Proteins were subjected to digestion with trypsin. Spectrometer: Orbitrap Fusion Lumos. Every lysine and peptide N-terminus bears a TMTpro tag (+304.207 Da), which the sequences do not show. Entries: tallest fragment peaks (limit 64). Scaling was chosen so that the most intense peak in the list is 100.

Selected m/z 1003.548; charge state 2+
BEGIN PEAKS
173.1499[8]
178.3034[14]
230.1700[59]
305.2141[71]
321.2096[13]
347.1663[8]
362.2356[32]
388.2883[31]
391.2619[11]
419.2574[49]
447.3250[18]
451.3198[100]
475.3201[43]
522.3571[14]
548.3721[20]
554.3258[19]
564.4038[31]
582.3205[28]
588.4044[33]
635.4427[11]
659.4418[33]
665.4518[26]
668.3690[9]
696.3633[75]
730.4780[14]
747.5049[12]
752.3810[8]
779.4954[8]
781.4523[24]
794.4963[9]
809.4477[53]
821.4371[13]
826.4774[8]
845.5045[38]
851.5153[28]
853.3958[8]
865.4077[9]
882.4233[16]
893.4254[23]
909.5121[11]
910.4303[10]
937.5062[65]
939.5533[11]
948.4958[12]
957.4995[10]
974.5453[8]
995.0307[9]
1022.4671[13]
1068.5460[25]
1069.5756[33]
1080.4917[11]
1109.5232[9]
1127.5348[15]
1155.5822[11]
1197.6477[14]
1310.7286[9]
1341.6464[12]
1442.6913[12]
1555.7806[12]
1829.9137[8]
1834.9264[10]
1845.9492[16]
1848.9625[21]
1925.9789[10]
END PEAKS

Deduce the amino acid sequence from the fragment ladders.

The 2+ precursor ion, m/z 1003.548, has neutral mass 2005.081 Da.

The y ions, taken from the C-terminus, build up from water plus a proton (19.018):
y1 451.3198: +432.3020 = K(+304.21)
y2 564.4038: +113.0840 = L/I
y3 665.4518: +101.0480 = T
y4 794.4963: +129.0445 = E
y5 851.5153: +57.0190 = G
y? 1197.6477: +346.1324 = an unassigned stretch
y? 1310.7286: +113.0809 = L/I
MH+ minus the last y ion: 695.36 = an unassigned stretch

Beginning at a proton (1.007), read the b ions from the N-terminus:
b1 419.2574: +418.2501 = N with the terminal +304.21
b2 582.3205: +163.0631 = Y
b3 696.3633: +114.0428 = N
b4 809.4477: +113.0844 = L/I
b5 937.5062: +128.0585 = Q
b6 1068.5460: +131.0398 = M
b7 1155.5822: +87.0362 = S
b? 1341.6464: +186.0642 = maybe W, or A + D, or E + G; order not shown
b? 1442.6913: +101.0449 = T
b? 1555.7806: +113.0893 = L/I
Final b -> MH+ less water: 432.30 = K(+304.21)

Matched peptide: NYNLQMSGETLK. Calculated mass: 2005.080 Da. The mass differences alone cannot distinguish L from I.

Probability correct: 0.99
What each peak is:
305.2141: cleaved tag
391.2619: a1
419.2574: b1
451.3198: y1
554.3258: a2
564.4038: y2
582.3205: b2
665.4518: y3
668.3690: a3
696.3633: b3
781.4523: a4
794.4963: y4
809.4477: b4
851.5153: y5
909.5121: a5
937.5062: b5
995.0307: p-17^2
1068.5460: b6
1155.5822: b7
1197.6477: y8
1310.7286: y9
1341.6464: b9
1442.6913: b10
1555.7806: b11